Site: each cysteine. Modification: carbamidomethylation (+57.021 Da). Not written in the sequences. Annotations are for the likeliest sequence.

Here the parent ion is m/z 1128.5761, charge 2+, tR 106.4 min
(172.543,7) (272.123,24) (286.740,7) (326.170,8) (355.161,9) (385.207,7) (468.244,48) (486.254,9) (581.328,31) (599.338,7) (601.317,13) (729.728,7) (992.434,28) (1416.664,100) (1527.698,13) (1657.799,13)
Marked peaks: 601.32 [y5], 992.43 [y9], 1416.66 [y13], 1657.80 [y15], 272.12 [b3], 385.21 [b4], 486.25 [b5], 599.34 [b6], 1527.70 [y14-NH3], 468.24 [b5-H2O], 581.33 [b6-H2O], 326.17 [internal PDI]
Possible sequences:
1) AAELTILQPVIDSGCSPDIEK (90%)
Modified residues: only the fixed ones
Molecular formula: C97H162N24O35S
Intensity explained: 91%
From protein: Frizzled-4 (Fzd4, A0A2B4SXW0)
Location: 444-464
Observed mass: 2255.138 Da

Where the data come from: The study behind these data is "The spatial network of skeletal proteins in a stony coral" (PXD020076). Taxon: Stylophora pistillata. Recorded for this sample: material: skeleton (cleaned skeletal powder); treatment: BS3 cross-linking; extract: EDTA-soluble skeletal organic matrix. Proteins were subjected to digestion with trypsin. Instrument of acquisition: Q Exactive HF.